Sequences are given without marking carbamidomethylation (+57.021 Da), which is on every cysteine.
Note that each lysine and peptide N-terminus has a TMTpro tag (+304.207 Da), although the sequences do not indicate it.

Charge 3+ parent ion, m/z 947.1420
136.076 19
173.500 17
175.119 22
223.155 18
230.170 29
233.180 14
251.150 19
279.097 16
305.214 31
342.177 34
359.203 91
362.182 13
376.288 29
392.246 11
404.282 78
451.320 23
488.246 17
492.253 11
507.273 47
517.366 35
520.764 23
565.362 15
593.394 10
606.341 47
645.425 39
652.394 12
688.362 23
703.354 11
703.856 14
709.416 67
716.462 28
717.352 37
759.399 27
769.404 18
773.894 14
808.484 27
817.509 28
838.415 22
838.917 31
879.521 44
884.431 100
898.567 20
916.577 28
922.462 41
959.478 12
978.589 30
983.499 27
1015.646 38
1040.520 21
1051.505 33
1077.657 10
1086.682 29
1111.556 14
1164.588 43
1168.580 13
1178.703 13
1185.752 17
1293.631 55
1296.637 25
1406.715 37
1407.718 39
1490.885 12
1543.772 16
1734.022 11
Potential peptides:
1. SDVYDVGAGQHLELEYASLEPSR (confidence 0.99)
Mods: only the fixed ones | Chemical formula: C118[13C]7H192N30[15N]2O43 | Theoretical neutral mass: 2838.3997 Da | Matched intensity: 58% | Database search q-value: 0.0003 | Precursor neutral mass: 2838.404 Da | Residues whose order the peaks leave open: S18-L19, P21-S22
Peak annotations: {"136.076": "Imm-Y", "175.119": "y1", "223.155": "internal HL-CO", "251.150": "internal HL", "279.097": "internal YD", "305.214": "tag ion", "342.177": "y3-NH3", "359.203": "y3", "392.246": "b1", "488.246": "y4", "507.273": "b2", "606.341": "b3", "688.362": "y6", "703.856": "y12²⁺", "717.352": "b11²⁺", "759.399": "y7", "769.404": "b4", "773.894": "b12²⁺", "838.415": "b13²⁺", "838.917": "b13²⁺ M+1", "884.431": "b5", "922.462": "y8", "959.478": "b15²⁺", "983.499": "b6", "1040.520": "b7", "1051.505": "y9", "1111.556": "b8", "1164.588": "y10", "1168.580": "b9", "1293.631": "y11", "1296.637": "b10", "1406.715": "y12", "1407.718": "y12 M+1", "1543.772": "y13"}
Probable second peptide in the scan: VLQATVVAVGSGGK/2 at m/z 947.58, with y1 451.320, b2 517.366, y3 565.362, b3 645.425, y4 652.394, y5 709.416, b4 716.462, y6 808.484, b5 817.509, y7 879.521, b6 916.577, y8 978.589, b7 1015.646, y9 1077.657, b8 1086.682, y10 1178.703, b9 1185.752, y13 1490.885

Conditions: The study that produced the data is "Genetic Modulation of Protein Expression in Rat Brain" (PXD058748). The material is from Rattus norvegicus. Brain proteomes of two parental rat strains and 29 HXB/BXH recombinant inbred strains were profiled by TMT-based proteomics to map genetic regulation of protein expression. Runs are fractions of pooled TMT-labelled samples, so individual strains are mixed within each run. Recorded for this sample: material: whole brain. Proteins were cut into peptides with trypsin. Measured on Orbitrap Fusion (HCD).